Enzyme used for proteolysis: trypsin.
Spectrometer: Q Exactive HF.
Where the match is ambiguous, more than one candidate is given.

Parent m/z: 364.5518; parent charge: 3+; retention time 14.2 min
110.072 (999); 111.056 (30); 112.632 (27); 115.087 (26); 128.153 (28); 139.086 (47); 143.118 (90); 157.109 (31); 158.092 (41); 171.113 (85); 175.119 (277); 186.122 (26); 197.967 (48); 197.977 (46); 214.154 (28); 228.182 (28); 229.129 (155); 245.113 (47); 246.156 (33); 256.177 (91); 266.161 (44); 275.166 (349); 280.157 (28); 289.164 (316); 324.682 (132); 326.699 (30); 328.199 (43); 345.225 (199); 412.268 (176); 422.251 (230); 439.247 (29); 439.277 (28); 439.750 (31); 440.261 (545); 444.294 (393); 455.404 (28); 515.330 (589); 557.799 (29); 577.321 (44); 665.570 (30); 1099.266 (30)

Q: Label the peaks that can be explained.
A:
ion	m/z
y1	175.119
y2	246.156
y3	345.225
y4	444.294
y5	515.330
y6++	326.699
b2	256.177
b4	440.261
b5	577.321
b5++	289.164
b6++	324.682
y1-H2O	157.109
y1-NH3	158.092
y2-NH3	229.129
y3-NH3	328.199
b4-H2O	422.251
b5-H2O++	280.157
a2	228.182
a4	412.268
AV-CO internal	143.118
AV internal	171.113
H immonium	110.072

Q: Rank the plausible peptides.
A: RVPSHAVVAR (prob. 0.99)

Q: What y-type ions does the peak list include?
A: y1, y2, y3, y4, y5 and y6.

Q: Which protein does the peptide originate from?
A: Lactotransferrin (LTF, P02788), residues 268 to 277.

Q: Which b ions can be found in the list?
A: b2, b4, b5 and b6.